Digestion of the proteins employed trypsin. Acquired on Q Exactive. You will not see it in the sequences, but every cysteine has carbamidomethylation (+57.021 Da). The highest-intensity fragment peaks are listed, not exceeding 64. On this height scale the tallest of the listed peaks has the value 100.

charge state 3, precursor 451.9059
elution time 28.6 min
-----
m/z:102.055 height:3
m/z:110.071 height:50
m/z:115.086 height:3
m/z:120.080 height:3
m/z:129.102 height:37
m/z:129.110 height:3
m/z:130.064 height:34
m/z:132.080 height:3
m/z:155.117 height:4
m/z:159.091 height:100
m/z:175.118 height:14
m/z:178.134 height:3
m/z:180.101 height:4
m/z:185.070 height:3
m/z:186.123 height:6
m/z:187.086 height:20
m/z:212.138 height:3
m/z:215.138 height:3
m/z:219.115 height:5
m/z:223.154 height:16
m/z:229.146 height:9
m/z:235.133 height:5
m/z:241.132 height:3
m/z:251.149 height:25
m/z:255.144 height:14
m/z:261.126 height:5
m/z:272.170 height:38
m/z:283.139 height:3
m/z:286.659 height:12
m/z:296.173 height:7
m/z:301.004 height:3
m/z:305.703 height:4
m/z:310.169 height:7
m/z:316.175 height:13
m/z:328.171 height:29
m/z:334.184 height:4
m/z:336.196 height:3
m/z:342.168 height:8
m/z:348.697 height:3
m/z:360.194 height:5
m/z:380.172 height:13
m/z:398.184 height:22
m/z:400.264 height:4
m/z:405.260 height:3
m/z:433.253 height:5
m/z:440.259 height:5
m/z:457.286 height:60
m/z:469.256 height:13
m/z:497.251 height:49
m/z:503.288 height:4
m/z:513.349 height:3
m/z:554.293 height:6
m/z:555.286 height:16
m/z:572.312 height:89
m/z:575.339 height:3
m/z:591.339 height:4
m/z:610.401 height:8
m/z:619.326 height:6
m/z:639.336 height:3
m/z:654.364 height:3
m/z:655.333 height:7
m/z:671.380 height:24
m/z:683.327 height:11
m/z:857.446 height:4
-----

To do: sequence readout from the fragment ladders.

Charge 3+ and m/z 451.9059 put the neutral mass of the precursor at 1352.696 Da.

The y ladder begins at 19.018 (water plus a proton) and is read from the C-terminus:
y1 175.118: +156.100 = R
y2 272.170: +97.052 = P
y3 400.264: +128.094 = K
y4 457.286: +57.022 = G
y5 572.312: +115.026 = a gap consistent with D
y6 671.380: +99.068 = V
Going from the last y ion to the whole peptide (MH+): 682.32 = a gap (residues unknown)

b ladder from the N-terminus, baseline proton = 1.007:
b2 251.149: +250.142 = a gap, perhaps H + L/I
b3 398.184: +147.035 = M(+15.99)
b4 497.251: +99.067 = V
b5 683.327: +186.076 = W

Sequence with mass gaps: {250.142}M[+15.9949]VWV{115.026}GKPR.

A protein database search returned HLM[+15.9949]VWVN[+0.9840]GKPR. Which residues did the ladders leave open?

250.142 Da is HL, whose residues add up to 250.143.
115.026 Da is N[+0.9840], whose residues add up to 115.027.
The whole peptide comes to 1352.702 Da, against 1352.696 measured.

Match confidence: 99%
Explained peaks: imm H = 110.071 | imm W = 159.091 | y1 = 175.118 | internal-GK = 186.123 | a2 = 223.154 | y4^2+ = 229.146 | b2 = 251.149 | y2-NH3 = 255.144 | internal-LM[+15.9949] = 261.126 | y2 = 272.170 | y5^2+ = 286.659 | b3-CH4SO = 334.184 | y6^2+ = 336.196 | b5^2+ = 342.168 | internal-LM[+15.9949]V = 360.194 | b3-H2O = 380.172 | b3 = 398.184 | y3 = 400.264 | b4-CH4SO = 433.253 | y4-NH3 = 440.259 | y4 = 457.286 | a4 = 469.256 | b4 = 497.251 | y5-NH3 = 555.286 | y5 = 572.312 | a5 = 655.333 | y6 = 671.380 | b5 = 683.327